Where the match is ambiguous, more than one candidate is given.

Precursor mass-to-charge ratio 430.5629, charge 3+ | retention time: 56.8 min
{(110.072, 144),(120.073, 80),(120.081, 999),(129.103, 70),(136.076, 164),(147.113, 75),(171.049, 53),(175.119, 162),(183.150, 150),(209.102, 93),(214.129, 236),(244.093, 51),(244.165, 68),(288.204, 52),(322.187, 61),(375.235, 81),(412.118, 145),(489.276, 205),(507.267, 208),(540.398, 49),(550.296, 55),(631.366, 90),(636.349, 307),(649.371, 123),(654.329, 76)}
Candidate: HALQGFFNSLR
Estimated probability: 0.99
Formula: C59H88N18O15; Precursor mass error: -0.6 ppm; Bond coverage: 8 of 10; Protein match: Dehydrogenase/reductase (SDR family) member 7 (dhrs7, Q0P3U1); Protein's organism: Danio rerio; Observed mass: 1288.667 Da; Stretches of unproven order: H1-A2, Q4-G5
Matched peaks:
{(110.072, 144) immonium H,(120.073, 80) none,(120.081, 999) immonium F,(129.103, 70) none,(136.076, 164) none,(147.113, 75) none,(171.049, 53) none,(175.119, 162) y1,(183.150, 150) none,(209.102, 93) b2,(214.129, 236) none,(244.093, 51) none,(244.165, 68) none,(288.204, 52) y2,(322.187, 61) b3,(375.235, 81) y3,(412.118, 145) none,(489.276, 205) y4,(507.267, 208) b5,(540.398, 49) none,(550.296, 55) none,(631.366, 90) none,(636.349, 307) y5,(649.371, 123) none,(654.329, 76) b6}

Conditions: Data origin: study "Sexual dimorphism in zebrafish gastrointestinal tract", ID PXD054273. Derived from Danio rerio. Conditions of this sample: material: gastrointestinal tract. Digestion protease: trypsin. Spectra from Q Exactive HF, fragmentation method HCD.